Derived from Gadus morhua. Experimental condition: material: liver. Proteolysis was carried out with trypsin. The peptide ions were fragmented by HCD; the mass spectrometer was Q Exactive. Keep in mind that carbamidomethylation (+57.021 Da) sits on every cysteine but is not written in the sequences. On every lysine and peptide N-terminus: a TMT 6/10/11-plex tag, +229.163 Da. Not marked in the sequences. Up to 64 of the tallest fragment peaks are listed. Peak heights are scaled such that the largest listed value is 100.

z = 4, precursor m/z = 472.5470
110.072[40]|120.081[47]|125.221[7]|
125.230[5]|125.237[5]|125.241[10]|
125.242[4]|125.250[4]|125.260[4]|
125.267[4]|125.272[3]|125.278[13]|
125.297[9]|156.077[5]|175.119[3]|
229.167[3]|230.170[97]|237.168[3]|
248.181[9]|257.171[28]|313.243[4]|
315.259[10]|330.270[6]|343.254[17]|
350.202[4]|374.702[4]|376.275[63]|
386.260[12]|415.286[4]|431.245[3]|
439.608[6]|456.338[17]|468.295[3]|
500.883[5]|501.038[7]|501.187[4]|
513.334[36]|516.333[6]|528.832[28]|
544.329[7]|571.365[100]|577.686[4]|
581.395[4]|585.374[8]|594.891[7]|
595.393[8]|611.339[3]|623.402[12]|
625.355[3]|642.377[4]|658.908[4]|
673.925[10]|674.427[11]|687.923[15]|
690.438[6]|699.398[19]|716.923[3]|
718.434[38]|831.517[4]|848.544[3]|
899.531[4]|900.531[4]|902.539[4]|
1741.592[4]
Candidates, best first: {"LLDFLKGEHK": "99%"}
Modifications: only the fixed ones | Formula: C80[13C]12H150N17[15N]3O21 | Theoretical neutral mass: 1886.1598 Da | Precursor error: -0.5 ppm | Matched intensity: 77% | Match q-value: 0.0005 | Protein match: Glutathione S-transferase rho (LOC115535745, A0A8C5FGB4) | Organism: Gadus morhua | Measured neutral mass: 1886.159 Da | Order taken from the database: none
What each peak is: [(110.072, "imm(H)"), (120.081, "imm(F)"), (230.170, "cleaved tag"), (257.171, "y2++"), (315.259, "a1"), (343.254, "b1"), (350.202, "y4++"), (376.275, "y1"), (415.286, "int(KG)"), (439.608, "y7+++"), (456.338, "b2"), (468.295, "prec-NH3++++"), (513.334, "y2"), (528.832, "y5++"), (544.329, "int(KGE)"), (571.365, "b3"), (585.374, "y6++"), (594.891, "b6++"), (595.393, "b6++ isotope"), (623.402, "b7++"), (625.355, "y3-NH3"), (642.377, "y3"), (658.908, "y7++"), (687.923, "b8++"), (690.438, "a4"), (699.398, "y4"), (718.434, "b4"), (831.517, "b5")]